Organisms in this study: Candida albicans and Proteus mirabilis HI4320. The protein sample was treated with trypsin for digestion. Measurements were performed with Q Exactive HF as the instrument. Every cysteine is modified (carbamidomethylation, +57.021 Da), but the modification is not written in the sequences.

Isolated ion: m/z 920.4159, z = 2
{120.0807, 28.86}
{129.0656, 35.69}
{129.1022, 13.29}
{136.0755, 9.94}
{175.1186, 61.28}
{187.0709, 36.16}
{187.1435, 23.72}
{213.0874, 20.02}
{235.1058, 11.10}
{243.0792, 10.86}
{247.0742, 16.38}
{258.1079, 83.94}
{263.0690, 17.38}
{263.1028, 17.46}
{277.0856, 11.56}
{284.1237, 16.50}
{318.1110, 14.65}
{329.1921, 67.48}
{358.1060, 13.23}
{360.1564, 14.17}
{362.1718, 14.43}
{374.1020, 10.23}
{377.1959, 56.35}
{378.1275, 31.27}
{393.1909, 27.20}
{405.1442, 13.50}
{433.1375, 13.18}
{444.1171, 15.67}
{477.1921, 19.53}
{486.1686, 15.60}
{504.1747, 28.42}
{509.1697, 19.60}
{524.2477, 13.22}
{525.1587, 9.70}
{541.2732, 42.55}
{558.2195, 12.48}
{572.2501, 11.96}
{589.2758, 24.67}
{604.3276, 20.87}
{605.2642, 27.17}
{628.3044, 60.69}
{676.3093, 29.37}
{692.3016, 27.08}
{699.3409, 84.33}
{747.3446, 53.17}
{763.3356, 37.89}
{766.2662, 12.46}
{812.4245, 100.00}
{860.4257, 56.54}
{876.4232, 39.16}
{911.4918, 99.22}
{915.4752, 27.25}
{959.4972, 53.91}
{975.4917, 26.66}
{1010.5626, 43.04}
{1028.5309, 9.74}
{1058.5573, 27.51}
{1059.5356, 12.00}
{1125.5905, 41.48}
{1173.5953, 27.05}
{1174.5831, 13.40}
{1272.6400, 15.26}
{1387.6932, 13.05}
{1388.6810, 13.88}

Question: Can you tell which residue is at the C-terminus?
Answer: Arginine (R)

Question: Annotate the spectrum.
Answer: [(120.08, "imm(F)"), (129.07, "b2"), (175.12, "y1"), (258.11, "b3"), (284.12, "int PDA"), (318.11, "int DAM"), (362.17, "int FDV"), (377.20, "y3"), (378.13, "int DFD"), (405.14, "b4"), (572.25, "y5-NH3"), (589.28, "y5"), (676.31, "y6"), (747.34, "y7"), (860.43, "y8"), (959.50, "y9"), (1058.56, "y10"), (1173.60, "y11")]

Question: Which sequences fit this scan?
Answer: {"AGEM[+15.9949]DFDVVIASPDAMR": "99%"}